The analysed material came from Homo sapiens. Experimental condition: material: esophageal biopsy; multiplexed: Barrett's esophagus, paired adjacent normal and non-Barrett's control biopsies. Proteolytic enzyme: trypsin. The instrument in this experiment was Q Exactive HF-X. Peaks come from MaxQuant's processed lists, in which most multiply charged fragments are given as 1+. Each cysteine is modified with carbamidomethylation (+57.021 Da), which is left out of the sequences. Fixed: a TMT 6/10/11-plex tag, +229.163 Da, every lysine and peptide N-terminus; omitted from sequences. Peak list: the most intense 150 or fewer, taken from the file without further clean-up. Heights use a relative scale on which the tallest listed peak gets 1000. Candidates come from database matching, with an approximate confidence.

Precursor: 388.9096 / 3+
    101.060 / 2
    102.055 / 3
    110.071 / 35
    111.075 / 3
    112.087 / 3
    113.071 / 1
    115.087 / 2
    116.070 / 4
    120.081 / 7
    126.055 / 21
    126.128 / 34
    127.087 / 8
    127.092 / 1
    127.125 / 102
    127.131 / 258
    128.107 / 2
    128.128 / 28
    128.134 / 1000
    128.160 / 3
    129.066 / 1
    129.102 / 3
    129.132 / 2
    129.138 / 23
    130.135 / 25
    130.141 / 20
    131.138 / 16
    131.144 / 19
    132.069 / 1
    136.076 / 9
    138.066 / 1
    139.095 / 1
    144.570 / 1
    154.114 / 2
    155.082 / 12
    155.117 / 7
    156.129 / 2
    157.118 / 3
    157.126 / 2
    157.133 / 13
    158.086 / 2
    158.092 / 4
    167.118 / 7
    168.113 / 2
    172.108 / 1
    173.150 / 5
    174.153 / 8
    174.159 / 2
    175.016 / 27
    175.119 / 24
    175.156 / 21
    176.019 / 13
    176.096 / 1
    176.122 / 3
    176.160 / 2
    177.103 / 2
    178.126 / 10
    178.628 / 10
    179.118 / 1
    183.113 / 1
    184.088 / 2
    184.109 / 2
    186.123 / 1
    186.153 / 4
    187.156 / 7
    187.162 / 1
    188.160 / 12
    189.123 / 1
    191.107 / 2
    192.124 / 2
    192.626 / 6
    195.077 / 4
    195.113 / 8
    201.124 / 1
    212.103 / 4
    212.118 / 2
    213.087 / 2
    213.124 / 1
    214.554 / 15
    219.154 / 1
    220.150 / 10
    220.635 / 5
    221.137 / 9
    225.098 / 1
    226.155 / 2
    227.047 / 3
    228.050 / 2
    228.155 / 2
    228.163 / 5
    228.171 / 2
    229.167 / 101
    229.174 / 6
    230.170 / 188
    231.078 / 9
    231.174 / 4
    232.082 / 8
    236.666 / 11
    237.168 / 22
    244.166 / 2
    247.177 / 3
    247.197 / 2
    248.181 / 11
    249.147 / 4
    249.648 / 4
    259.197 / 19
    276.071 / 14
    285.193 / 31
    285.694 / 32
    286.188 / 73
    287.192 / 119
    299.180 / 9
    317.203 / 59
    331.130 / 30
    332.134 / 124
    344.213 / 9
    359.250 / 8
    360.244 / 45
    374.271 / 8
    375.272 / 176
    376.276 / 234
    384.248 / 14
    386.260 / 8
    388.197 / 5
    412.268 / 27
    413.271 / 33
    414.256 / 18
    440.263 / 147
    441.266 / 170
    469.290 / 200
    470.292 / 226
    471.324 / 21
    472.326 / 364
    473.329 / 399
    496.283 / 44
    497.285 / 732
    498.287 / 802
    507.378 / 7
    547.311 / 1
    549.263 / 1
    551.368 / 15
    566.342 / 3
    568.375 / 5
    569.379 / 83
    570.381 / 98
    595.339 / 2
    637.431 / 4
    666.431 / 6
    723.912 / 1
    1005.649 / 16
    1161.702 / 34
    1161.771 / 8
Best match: GPGGPPPK (prob. 99%)
PTMs: only the fixed ones
Chemical formula: C48[13C]8H91N11[15N]2O13
Monoisotopic mass: 1163.7068 Da
Error: +0.1 ppm
Matched intensity: 57%
Bond coverage: 7 of 7
Species: Homo sapiens
Residues the ladder does not order: none
Annotated peaks: reporter ion at 126.128, reporter ion at 127.125, reporter ion at 127.131, reporter ion at 128.128, reporter ion at 128.134, reporter ion at 129.132, reporter ion at 129.138, reporter ion at 130.135, reporter ion at 130.141, reporter ion at 131.138, reporter ion at 131.144, int. PGG at 212.103, whole tag at 230.170, whole tag isotope at 231.174, y2(2+) at 237.168, a1 at 259.197, y3(2+) at 285.694, b1 at 287.192, y1-NH3 at 359.250, y1 at 376.276, b2 at 384.248, a3 at 413.271, b3 at 441.266, a4 at 470.292, y2 at 473.329, b4 at 498.287, y3 at 570.381, b5 at 595.339